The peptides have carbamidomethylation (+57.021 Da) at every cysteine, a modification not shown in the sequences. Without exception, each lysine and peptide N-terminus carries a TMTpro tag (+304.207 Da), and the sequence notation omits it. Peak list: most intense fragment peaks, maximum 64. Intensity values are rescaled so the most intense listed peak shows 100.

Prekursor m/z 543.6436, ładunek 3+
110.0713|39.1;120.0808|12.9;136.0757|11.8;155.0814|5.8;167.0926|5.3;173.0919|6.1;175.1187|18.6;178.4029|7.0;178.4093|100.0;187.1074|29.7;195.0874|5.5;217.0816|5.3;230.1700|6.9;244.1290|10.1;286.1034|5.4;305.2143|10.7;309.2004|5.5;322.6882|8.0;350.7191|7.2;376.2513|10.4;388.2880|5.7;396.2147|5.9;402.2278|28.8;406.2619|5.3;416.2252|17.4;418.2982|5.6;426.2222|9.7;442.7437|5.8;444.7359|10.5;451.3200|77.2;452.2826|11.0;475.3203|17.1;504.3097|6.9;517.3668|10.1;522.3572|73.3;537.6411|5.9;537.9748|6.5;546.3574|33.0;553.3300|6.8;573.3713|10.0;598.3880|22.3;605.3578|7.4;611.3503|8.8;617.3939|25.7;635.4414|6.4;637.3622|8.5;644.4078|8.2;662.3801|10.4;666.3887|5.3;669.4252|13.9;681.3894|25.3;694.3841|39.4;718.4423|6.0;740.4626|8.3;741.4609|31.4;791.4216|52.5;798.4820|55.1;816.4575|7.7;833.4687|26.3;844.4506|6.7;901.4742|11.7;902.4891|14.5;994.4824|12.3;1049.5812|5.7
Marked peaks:
175.1187 → y1
573.3713 → y5
644.4078 → y6
741.4609 → y7
798.4820 → y8
1049.5812 → y11
452.2826 → b1
637.3622 → b3
694.3841 → b4
416.2252 → b5++
444.7359 → b6++
666.3887 → a4
537.6411 → precursor-H2O+++
244.1290 → internal-AAT
110.0713 → immonium H
120.0808 → immonium F
305.2143 → whole tag
537.9748 → precursor-H2O+++ 13C
Matches:
  FQGGHGPAATLLR, 0.99
Modified residues: only the fixed ones
Calculated mass: 1627.9119 Da
Mass error: -1.8 ppm
Matched intensity: 28%
Source protein: Receptor-interacting serine/threonine-protein kinase 4 (RIPK4, P57078)
Organism: Homo sapiens
Precursor neutral mass: 1627.909 Da
Order not shown by the fragments: A9-L12

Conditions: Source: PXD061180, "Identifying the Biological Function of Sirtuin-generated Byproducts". Organism(s): Homo sapiens. Sample conditions: strain: HCT116; material: cell lysate; extract: soluble fraction after 48-58 °C heat gradient; multiplexed treatments: water control, O-acetyl-ADP-ribose, ADP-ribose, nicotinamide, NAD, AMP (1 mM each). Proteins were proteolysed with trypsin. Acquisition: HCD on Orbitrap Fusion Lumos.